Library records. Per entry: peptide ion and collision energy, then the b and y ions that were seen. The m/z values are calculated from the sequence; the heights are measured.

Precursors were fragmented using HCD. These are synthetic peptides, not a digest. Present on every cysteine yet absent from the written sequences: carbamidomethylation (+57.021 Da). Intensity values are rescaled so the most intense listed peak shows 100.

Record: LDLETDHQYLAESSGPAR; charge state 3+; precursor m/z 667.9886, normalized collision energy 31
175.119	44	y1
229.118	100	b2
342.202	7	b3
343.209	7	y3
387.691	1	y8^2
400.230	18	y4
471.245	3	b4
487.262	21	y5
558.254	1	b9^2
574.294	22	y6
650.314	9	b11^2
658.323	12	y12^2
687.320	4	b6
703.337	17	y7
758.352	2	b13^2
766.360	4	y14^2
774.374	39	y8
824.378	3	b7
830.882	6	y15^2
878.905	6	b16^2
887.424	35	y16^2
944.937	8	y17^2
952.437	9	b8
1050.521	8	y10
1115.500	12	b9
1178.580	4	y11
1228.584	4	b10
1299.622	2	b11
1315.639	1	y12
1430.666	2	y13
1602.728	1	b14

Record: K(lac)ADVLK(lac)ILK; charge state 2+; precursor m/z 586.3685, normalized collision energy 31
147.113	100	y1
260.197	32	y2
272.160	88	b2
373.281	29	y3
387.187	58	b3
400.232	4	b6^2
486.256	30	b4
573.397	10	y4
599.340	18	b5
686.481	33	y5
785.549	14	y6
799.456	6	b6
900.576	97	y7
912.540	4	b7
971.614	43	y8

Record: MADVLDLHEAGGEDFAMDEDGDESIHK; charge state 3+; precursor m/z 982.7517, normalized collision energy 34
147.113	44	y1
284.172	100	y2
484.288	28	y4
613.330	26	y5
785.379	69	y7
900.406	45	y8
1029.448	45	y9
1144.475	75	y10

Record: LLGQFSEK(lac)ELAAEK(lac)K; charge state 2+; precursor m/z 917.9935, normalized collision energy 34
147.113	74	y1
227.175	100	b2
284.197	17	b3
347.229	97	y2
412.255	19	b4
476.271	26	y3
547.309	64	y4
618.346	48	y5
731.430	35	y6
860.472	47	y7
1060.589	19	y8
1104.557	14	b9
1276.663	52	y10
1423.731	20	y11

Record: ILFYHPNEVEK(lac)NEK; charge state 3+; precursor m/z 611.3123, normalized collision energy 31
147.113	39	y1
227.175	60	b2
276.155	19	y2
374.244	3	b3
386.213	4	b6^2
390.198	10	y3
507.756	1	b8^2
531.259	1	y8^2
537.307	7	b4
579.786	33	y9^2
590.314	24	y4
648.315	48	y10^2
674.366	10	b5
719.357	27	y5
729.847	4	y11^2
803.381	62	y12^2
818.425	18	y6
859.923	40	y13^2
947.468	18	y7
1014.504	4	b8
1061.511	14	y8
1113.573	3	b9
1158.564	100	y9
1295.623	2	y10
1458.686	1	y11

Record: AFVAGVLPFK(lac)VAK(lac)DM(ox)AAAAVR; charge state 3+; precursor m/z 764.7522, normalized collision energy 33
175.119	91	y1
219.113	97	b2
274.187	16	y2
318.181	59	b3
345.224	22	y3
416.262	30	y4
446.240	34	b5
487.299	19	y5
510.761	15	y9^2
545.308	31	b6
558.336	36	y6
658.392	20	b7
705.371	35	y7
817.932	49	y14^2
820.398	49	y8
874.474	23	y15^2
1020.514	47	y9
1091.551	100	y10
1190.620	46	y11
1634.857	24	y14

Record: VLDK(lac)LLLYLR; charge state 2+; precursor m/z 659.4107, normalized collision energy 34
175.119	27	y1
213.160	21	b2
288.203	12	y2
328.187	5	b3
451.266	28	y3
495.821	2	y7^2
528.303	10	b4
564.350	40	y4
641.387	5	b5
677.434	66	y5
754.471	3	b6
790.519	58	y6
990.635	29	y7
1105.662	100	y8
1218.746	12	y9

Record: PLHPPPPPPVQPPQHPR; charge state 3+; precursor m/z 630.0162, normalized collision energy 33
175.119	5	y1
211.144	1	b2
271.658	11	b5^2
272.172	7	y2
317.675	8	y5^2
320.184	59	b6^2
348.203	9	b3
366.201	32	y6^2
368.711	64	b7^2
409.231	3	y3
417.237	32	b8^2
445.256	4	b4
465.763	4	b9^2
515.298	1	b10^2
528.291	2	y9^2
537.289	3	y4
542.309	11	b5
576.817	13	y10^2
579.327	1	b11^2
625.344	12	y11^2
634.342	22	y5
639.361	10	b6
673.870	12	y12^2
722.396	4	y13^2
731.395	100	y6
736.414	6	b7
770.923	3	y14^2
859.453	23	y7
958.522	8	y8
1029.588	9	b10
1055.574	31	y9
1152.627	15	y10
1157.647	5	b11
1249.680	3	y11
1346.733	3	y12

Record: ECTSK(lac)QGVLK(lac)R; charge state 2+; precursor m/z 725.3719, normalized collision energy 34
175.119	100	y1
375.235	30	y2
488.319	37	y3
644.409	81	y5
772.468	65	y6
972.584	33	y7
1059.616	37	y8
1160.663	49	y9

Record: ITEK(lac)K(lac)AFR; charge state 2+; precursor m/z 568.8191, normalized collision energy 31
175.119	44	y1
215.139	68	b2
322.187	31	y2
393.224	41	y3
397.232	19	y5^2
461.753	1	y6^2
481.763	1	b7^2
512.277	29	y7^2
544.298	3	b4
593.341	70	y4
793.457	72	y5
815.451	1	b6
922.499	100	y6
962.519	1	b7
1023.547	77	y7

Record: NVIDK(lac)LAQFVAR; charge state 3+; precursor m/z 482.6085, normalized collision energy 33
175.119	36	y1
214.119	43	b2
246.156	29	y2
327.203	22	b3
345.224	42	y3
442.230	11	b4
492.293	84	y4
620.352	100	y5
642.346	29	b5
691.389	92	y6
755.430	12	b6
804.473	30	y7
1004.589	7	y8
1119.616	11	y9

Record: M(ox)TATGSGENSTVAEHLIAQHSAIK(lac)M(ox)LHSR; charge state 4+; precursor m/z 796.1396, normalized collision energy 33
175.119	17	y1
249.090	100	b2
262.151	15	y2
320.127	32	b3
399.210	13	y3
634.332	22	y10^2
659.329	16	y5
733.880	15	y12^2
790.422	39	y13^2
846.964	16	y14^2
859.445	23	y6
873.110	12	y23^3
915.494	25	y15^2
921.128	18	y25^3
954.810	12	y26^3
972.530	13	y7
980.015	13	y16^2
1015.534	38	y17^2
1043.567	17	y8
1065.068	20	y18^2
1115.592	33	y19^2
1130.599	33	y9
1159.108	21	y20^2
1216.129	29	y21^2
1267.658	25	y10

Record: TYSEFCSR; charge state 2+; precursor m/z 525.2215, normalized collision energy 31
175.119	12	y1
262.151	5	y2
265.118	19	b2
285.129	1	y4^2
352.150	3	b3
393.166	1	y6^2
422.182	10	y3
474.698	1	y7^2
569.250	21	y4
698.293	15	y5
785.325	100	y6
948.388	6	y7

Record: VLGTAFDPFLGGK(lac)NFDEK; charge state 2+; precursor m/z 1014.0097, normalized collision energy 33
147.113	4	y1
213.160	19	b2
270.181	10	b3
276.155	8	y2
371.229	6	b4
391.182	8	y3
442.266	5	b5
538.251	8	y4
540.272	1	y9^2
589.334	2	b6
652.294	20	y5
662.333	5	y11^2
704.361	3	b7
852.410	7	y6
909.431	16	y7
966.453	54	y8
1079.537	26	y9
1226.605	8	y10
1323.658	100	y11
1438.685	21	y12
1585.753	14	y13
1656.790	6	y14
1814.859	2	y16